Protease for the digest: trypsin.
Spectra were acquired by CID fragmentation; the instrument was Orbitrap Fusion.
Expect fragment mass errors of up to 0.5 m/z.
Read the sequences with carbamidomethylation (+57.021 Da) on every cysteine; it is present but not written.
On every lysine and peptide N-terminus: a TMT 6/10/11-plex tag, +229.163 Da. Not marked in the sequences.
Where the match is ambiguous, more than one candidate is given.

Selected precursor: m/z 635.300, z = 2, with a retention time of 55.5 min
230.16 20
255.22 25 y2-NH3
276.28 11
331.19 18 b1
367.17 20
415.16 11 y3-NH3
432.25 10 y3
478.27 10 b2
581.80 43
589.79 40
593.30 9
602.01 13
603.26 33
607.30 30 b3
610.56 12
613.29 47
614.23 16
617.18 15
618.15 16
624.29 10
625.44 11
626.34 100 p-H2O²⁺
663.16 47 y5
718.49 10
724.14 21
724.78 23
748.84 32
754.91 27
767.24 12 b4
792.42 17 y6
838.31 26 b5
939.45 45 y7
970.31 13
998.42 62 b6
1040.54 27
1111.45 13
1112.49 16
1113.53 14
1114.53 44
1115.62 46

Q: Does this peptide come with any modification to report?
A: Modifications to report: none.

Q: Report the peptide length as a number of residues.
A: Residue count: 8.

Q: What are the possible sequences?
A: TFECACPR [99%]

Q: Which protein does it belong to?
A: F-box domain-containing protein (PAPYR_7009, A0ABQ8UIJ1), residues 1303 to 1310.